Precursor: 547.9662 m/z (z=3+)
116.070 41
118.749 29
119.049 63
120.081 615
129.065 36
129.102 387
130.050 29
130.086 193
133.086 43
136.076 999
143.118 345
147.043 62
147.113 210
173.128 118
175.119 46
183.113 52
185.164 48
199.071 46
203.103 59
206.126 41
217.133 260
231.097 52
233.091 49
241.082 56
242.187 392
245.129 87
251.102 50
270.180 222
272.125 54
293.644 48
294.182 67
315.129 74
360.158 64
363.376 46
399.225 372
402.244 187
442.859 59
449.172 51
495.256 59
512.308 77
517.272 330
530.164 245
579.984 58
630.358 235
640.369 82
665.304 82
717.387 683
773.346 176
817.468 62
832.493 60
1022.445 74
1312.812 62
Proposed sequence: (cam)-LVELQEGVSLDQVR (confidence 70%); something else (confidence 30%)
Marked peaks: 143.118 [a1], 175.119 [y1], 242.187 [a2], 270.180 [b2], 315.129 [int(QEG)], 399.225 [b3], 402.244 [y3], 512.308 [b4], 517.272 [y4], 630.358 [y5], 640.369 [b5], 717.387 [y6]

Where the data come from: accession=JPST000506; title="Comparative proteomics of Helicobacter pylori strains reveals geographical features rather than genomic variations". The sample: organism: Helicobacter pylori. Proteolysis: trypsin.